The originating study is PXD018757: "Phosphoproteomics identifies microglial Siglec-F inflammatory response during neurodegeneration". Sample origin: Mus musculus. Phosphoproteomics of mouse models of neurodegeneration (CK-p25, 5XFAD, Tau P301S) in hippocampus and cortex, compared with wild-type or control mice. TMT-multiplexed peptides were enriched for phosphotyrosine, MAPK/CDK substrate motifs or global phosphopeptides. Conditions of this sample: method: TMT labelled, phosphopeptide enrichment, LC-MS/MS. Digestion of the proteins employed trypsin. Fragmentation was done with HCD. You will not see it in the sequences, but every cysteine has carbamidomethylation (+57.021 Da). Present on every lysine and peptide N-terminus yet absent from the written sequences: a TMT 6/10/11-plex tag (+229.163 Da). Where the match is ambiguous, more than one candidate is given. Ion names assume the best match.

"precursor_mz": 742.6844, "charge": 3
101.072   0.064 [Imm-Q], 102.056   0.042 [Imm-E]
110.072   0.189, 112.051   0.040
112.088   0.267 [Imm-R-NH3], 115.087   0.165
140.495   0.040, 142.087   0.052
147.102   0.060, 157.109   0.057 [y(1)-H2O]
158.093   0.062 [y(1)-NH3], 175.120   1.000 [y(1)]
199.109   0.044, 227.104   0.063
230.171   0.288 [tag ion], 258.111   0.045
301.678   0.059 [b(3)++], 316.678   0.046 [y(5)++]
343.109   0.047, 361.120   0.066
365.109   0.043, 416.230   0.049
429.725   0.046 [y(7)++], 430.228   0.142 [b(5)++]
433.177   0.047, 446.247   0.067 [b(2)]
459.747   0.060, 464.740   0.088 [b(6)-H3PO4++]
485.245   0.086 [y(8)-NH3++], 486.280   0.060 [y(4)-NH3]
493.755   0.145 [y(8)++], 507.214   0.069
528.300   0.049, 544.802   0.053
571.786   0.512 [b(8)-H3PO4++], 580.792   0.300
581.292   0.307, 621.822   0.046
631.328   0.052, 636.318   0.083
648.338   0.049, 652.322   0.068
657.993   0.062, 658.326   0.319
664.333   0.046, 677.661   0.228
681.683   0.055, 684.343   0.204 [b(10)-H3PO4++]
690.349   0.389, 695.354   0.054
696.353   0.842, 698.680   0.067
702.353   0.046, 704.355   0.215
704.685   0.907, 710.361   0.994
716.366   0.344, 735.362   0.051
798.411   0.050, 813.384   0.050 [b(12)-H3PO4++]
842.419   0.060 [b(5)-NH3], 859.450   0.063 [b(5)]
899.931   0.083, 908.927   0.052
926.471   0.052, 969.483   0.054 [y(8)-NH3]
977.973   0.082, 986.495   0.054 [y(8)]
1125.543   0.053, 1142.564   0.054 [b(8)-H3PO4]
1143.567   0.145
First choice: SERQES[Phospho]VDQPEETARR
Match confidence: confident, 99%
Mods: phosphorylation on S6
Calculated monoisotopic mass: 2225.0277 Da
Precursor error: +1.7 ppm
Matched intensity: 33%
Backbone bonds with an ion: 7 of 15
Taxon: Mus musculus
Observed mass: 2225.031 Da
Order taken from the database: S1-E2, Q4-E5, S6-D8, P10-E11, E12-R15